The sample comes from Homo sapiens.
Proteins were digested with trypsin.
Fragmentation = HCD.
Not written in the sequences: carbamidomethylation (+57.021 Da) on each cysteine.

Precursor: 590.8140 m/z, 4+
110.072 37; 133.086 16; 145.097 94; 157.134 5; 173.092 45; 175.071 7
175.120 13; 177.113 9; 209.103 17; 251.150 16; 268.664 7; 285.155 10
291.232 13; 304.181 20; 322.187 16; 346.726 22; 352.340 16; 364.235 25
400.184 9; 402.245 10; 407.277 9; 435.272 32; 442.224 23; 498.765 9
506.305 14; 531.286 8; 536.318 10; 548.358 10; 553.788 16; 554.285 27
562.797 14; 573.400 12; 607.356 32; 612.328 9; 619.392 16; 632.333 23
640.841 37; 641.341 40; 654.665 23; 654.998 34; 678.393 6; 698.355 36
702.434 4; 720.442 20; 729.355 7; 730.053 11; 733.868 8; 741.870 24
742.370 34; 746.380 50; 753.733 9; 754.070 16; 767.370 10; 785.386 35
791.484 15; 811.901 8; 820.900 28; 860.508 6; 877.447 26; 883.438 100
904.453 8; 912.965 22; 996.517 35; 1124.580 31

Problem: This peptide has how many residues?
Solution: 22 residues long.

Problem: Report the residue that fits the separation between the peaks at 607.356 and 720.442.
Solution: The gap amounts to 113.086; the matching residue is leucine or isoleucine (L/I) at residue mass 113.084.

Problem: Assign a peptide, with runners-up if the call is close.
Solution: TALLHALASSDGVQIHNTENIR, 99%

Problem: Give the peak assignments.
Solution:
| m/z | ion |
|---|---|
| 175.120 | y1 |
| 402.245 | y3 |
| 531.286 | y4 |
| 632.333 | y5 |
| 746.380 | y6 |
| 883.438 | y7 |
| 442.224 | y7^2+ |
| 996.517 | y8 |
| 498.765 | y8^2+ |
| 1124.580 | y9 |
| 562.797 | y9^2+ |
| 612.328 | y10^2+ |
| 640.841 | y11^2+ |
| 698.355 | y12^2+ |
| 741.870 | y13^2+ |
| 785.386 | y14^2+ |
| 820.900 | y15^2+ |
| 877.447 | y16^2+ |
| 912.965 | y17^2+ |
| 654.665 | y18^3+ |
| 730.053 | y20^3+ |
| 753.733 | y21^3+ |
| 173.092 | b2 |
| 536.318 | b5 |
| 268.664 | b5^2+ |
| 607.356 | b6 |
| 304.181 | b6^2+ |
| 720.442 | b7 |
| 791.484 | b8 |
| 729.355 | y6-NH3 |
| 553.788 | y9-H2O^2+ |
| 554.285 | y9-NH3^2+ |
| 811.901 | y15-H2O^2+ |
| 904.453 | y17-NH3^2+ |
| 702.434 | b7-H2O |
| 860.508 | b9-H2O |
| 145.097 | a2 |
| 175.071 | int. SS |
| 209.103 | int. HA |
| 251.150 | int. LH |
| 285.155 | int. GVQ |
| 322.187 | int. LHA |
| 364.235 | int. LLH |
| 400.184 | int. DGVQ |
| 435.272 | int. ALLH |
| 110.072 | imm H |
| 641.341 | y11^2+ iso1 |
| 654.998 | y18^3+ iso1 |
| 742.370 | y13^2+ iso1 |
| 754.070 | y21^3+ iso1 |

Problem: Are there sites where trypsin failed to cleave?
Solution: Missed sites: 0.

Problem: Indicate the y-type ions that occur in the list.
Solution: y1, y3, y4, y5, y6, y7, y8, y9, y10, y11, y12, y13, y14, y15, y16, y17, y18, y20 and y21.

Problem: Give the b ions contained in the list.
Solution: b2, b5, b6, b7 and b8.

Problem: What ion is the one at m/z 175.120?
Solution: The annotation at m/z 175.120 is y1, which stands for the last residue (R), charge 1+.